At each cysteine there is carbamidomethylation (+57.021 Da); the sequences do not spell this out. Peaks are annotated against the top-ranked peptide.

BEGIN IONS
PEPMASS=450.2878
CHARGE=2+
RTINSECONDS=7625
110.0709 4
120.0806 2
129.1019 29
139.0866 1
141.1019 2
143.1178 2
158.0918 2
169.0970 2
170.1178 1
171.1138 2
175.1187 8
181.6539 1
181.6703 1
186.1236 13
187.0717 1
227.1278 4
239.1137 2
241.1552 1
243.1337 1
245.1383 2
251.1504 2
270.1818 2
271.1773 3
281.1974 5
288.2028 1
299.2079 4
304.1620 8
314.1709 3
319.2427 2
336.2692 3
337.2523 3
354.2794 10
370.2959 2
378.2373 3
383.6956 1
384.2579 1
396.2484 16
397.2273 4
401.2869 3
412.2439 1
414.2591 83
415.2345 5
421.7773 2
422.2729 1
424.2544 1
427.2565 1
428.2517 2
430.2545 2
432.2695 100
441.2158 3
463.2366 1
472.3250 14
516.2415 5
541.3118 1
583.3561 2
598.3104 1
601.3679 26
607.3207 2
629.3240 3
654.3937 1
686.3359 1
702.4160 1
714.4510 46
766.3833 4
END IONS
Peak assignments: 175.1187 -> y1, 288.2028 -> y2, 401.2869 -> y3, 472.3250 -> y4, 601.3679 -> y5, 714.4510 -> y6, 421.7773 -> y7²⁺, 186.1236 -> b2, 299.2079 -> b3, 428.2517 -> b4, 158.0918 -> y1-NH3, 271.1773 -> y2-NH3, 384.2579 -> y3-NH3, 583.3561 -> y5-H2O, 169.0970 -> b2-NH3, 281.1974 -> b3-H2O, 314.1709 -> int. LEA, 427.2565 -> int. LEAL
Ranked matches:
  GKLEALLR	0.99
Mods: none
Formula: C40H74N12O11
Monoisotopic mass: 898.5600 Da
Cleavages seen: 7 of 7
From protein: Putative acetolactate synthase small subunit (ilvH, P9WKJ3)
Position in protein: 132-139
Precursor neutral mass: 898.561 Da
Order taken from the database: none

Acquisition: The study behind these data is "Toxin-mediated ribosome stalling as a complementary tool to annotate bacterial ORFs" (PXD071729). Biological source: Mycobacterium tuberculosis H37Rv. Digestion enzyme: trypsin. Measurements were performed with Orbitrap Eclipse as the instrument.